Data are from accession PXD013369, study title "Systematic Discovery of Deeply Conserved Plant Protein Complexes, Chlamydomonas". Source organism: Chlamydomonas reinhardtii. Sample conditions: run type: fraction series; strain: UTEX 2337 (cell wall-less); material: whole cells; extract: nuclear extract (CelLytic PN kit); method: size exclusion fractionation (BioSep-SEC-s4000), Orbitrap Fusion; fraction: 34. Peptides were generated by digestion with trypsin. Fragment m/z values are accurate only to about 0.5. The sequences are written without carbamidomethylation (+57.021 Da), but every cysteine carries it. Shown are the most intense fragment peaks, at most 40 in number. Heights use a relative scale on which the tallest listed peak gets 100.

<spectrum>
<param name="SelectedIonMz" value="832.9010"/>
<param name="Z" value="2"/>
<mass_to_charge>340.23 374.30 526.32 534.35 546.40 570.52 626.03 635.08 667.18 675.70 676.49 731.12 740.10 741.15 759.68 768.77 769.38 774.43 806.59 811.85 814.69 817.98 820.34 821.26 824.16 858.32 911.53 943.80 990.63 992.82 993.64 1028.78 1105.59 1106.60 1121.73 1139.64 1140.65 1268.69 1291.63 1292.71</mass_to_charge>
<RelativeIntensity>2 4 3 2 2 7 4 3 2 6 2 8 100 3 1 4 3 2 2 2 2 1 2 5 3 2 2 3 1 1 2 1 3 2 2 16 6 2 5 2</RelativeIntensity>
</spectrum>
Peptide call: ADPIEPMHVEGDARK, firm, 99%
Modifications: none
Precursor mass error: -6.8 ppm
Explained intensity: 70%
Protein match: NAD-dependent epimerase/dehydratase domain-containing protein (CHLRE_10g440050v5, A8IIK4)
Residues whose order the peaks leave open: A1-D2, P3-I4, P6-M7, H8-V9, G11-D12, A13-K15
Peak annotations:
ion	m/z
y3	374.30
y5	546.40
y8	911.53
y10	1139.64
y10^2+	570.52
y11	1268.69
y11^2+	635.08
y13^2+	740.10
b5	526.32
b9	990.63
b12	1291.63
precursor-H2O^2+	824.16
y10 isotope	1140.65
b12 isotope	1292.71